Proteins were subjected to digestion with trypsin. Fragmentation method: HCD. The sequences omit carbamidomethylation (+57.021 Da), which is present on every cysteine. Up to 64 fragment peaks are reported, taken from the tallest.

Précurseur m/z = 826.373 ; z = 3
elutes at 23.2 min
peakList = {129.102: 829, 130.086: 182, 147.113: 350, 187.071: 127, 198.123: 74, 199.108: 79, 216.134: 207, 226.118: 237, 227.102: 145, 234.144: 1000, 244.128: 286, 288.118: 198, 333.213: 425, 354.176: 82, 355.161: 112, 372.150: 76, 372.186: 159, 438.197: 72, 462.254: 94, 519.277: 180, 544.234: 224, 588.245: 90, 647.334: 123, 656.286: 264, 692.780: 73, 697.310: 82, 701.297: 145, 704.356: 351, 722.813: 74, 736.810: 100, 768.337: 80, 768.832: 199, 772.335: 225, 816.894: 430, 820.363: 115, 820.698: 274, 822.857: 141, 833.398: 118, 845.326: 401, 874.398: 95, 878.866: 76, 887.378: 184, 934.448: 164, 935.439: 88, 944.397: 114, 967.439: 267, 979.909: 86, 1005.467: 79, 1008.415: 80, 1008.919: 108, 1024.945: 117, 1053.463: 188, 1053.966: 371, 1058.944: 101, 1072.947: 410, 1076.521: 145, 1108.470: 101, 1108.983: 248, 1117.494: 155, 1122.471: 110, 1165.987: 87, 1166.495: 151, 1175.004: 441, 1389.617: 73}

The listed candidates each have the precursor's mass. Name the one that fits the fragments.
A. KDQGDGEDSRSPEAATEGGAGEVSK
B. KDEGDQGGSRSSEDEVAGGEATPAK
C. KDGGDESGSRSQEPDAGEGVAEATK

A, KDQGDGEDSRSPEAATEGGAGEVSK. b and y ions matched to peaks: 32 for A, 6 for B and 7 for C.

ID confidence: almost certain, 99%
Matched peaks:
- 234.144: y2+
- 129.102: y1-H2O+
- 1175.004: y24++
- 816.894: y17++
- 333.213: y3+
- 1072.947: b22++
- 845.326: b8+
- 1053.966: y22++ 13C
- 704.356: y8+
- 147.113: y1+
- 244.128: b2+
- 820.698: p-NH3+++
- 967.439: y20++
- 1108.983: y23-NH3++
- 226.118: b2-H2O+
- 772.335: b15++
- 544.234: b5+
- 216.134: a2+
- 288.118: internal-TEG
- 1053.463: y22++
- 887.378: b17++
- 130.086: y1-NH3+
- 519.277: y5+
- 934.448: y10+
- 372.186: b3+
- 1117.494: y23++
- 1166.495: y24-NH3++
- 1076.521: y12+
- 227.102: b2-NH3+
- 701.297: b13++
- 822.857: b16++
- 187.071: internal-GE
- 647.334: y7+
- 833.398: y9+
- 1024.945: y21++
- 820.363: p-H2O+++
- 944.397: b19++
- 355.161: b3-NH3+
- 1122.471: b23++
- 736.810: b14++
- 874.398: y18++
- 462.254: y4+
- 588.245: b11++
- 1165.987: b24++
- 979.909: b20++
- 354.176: b3-H2O+
- 878.866: b17-NH3++
- 692.780: b13-NH3++